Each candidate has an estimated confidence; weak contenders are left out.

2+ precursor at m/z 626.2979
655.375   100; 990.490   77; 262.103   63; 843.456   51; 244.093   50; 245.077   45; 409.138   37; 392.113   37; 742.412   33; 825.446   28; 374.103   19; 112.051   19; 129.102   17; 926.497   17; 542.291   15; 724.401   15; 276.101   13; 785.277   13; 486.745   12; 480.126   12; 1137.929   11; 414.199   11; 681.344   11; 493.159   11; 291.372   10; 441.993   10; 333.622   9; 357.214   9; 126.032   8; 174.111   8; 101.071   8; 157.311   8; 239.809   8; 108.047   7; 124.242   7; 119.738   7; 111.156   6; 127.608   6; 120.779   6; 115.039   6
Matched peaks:
* 262.103 = y2
* 409.138 = y3
* 357.214 = b3
* 542.291 = b5
* 655.375 = b6
* 742.412 = b7
* 843.456 = b8
* 990.490 = b9
* 244.093 = y2-H2O
* 245.077 = y2-NH3
* 392.113 = y3-NH3
* 493.159 = y4-NH3
* 724.401 = b7-H2O
* 825.446 = b8-H2O
* 926.497 = b9-CH4SO
* 486.745 = b9-H2O++
* 276.101 = int M[Oxidation]Q
* 414.199 = int LDGQ
* 101.071 = Q immonium
Peptide candidates: {"KLDGQISTM[Oxidation]QD": 0.99}
Chemical formula: C50H86N14O21S
Theoretical neutral mass: 1250.5813 Da
Precursor mass error: -0.0 ppm
Matched intensity: 75%
Measured neutral mass: 1250.581 Da

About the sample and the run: The sample was taken from Exaiptasia diaphana. Phosphoproteomics of the sea anemone Aiptasia comparing aposymbiotic (symbiont-free) and symbiotic anemones. The sample: material: whole anemones; extract: TiO2 phosphopeptide enrichment after high pH fractionation. Cleaved with trypsin. Multiply charged fragments may be listed at their singly charged m/z, since the data were charge-deconvoluted.